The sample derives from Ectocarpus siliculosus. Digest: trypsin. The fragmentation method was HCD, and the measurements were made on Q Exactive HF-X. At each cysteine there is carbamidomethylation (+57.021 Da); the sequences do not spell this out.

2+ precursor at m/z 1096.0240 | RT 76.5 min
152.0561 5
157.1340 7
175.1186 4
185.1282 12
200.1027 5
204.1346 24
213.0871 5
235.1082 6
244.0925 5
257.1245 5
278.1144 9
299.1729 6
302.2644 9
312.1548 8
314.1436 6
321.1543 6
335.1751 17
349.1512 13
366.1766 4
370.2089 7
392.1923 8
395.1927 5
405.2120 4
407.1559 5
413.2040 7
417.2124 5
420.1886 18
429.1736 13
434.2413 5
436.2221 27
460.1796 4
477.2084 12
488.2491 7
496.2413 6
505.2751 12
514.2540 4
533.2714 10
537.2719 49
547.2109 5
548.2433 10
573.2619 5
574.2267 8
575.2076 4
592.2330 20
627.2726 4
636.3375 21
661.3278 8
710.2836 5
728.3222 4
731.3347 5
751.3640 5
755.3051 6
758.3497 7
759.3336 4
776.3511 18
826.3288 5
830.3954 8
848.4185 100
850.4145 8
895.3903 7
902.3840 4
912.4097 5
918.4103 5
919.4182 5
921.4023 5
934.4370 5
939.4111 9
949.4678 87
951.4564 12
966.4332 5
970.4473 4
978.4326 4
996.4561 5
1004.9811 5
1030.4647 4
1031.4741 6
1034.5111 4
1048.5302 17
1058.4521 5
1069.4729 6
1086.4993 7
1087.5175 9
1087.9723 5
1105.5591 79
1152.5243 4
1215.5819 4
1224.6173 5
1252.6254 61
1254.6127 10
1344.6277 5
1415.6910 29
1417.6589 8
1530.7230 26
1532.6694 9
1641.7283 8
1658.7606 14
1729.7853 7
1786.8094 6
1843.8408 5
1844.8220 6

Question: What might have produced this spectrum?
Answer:
  IAYGGAQDYFGVTPDVTTMGK | 0.99

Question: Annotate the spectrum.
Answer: y8 848.4185; y9 949.4678; y11 1105.5591; y12 1252.6254; y5 537.2719; y13 1415.6910; y4 436.2221; y14 1530.7230; y2 204.1346; y6 636.3375; b8 776.3511; y10 1048.5302; y3 335.1751; y15 1658.7606; internal AYGG 349.1512; a6 505.2751; b2 185.1282; b6 533.2714; prec-17^2+ 1087.5175; internal YGG 278.1144; b9 939.4111; y15-17 1641.7283; b7 661.3278; internal PDV 312.1548; y8-18 830.3954; a2 157.1340; b8-18 758.3497; b10 1086.4993; y16 1729.7853; internal VTPD 413.2040; b10-17 1069.4729; internal GGAQ 314.1436; internal AY 235.1082; y17 1786.8094; b9-18 921.4023; internal GAQ 257.1245; y7 751.3640; internal QDY 407.1559; internal AQ 200.1027; internal PD 213.0871; internal QD 244.0925; y18 1843.8408; b4 405.2120; b8-17 759.3336; y20-18^2+ 1030.4647; internal PDVTT 514.2540

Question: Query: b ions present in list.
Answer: b2, b4, b6, b7, b8, b9 and b10.

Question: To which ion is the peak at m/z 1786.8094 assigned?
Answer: The identity of the m/z 1786.8094 peak is y17: the last 17 residues (GAQDYFGVTPDVTTMGK), charge 1+.

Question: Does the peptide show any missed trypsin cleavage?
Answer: Count: 0.

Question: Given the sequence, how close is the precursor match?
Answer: Error +1.4 ppm vs. calculated m/z 1096.0224.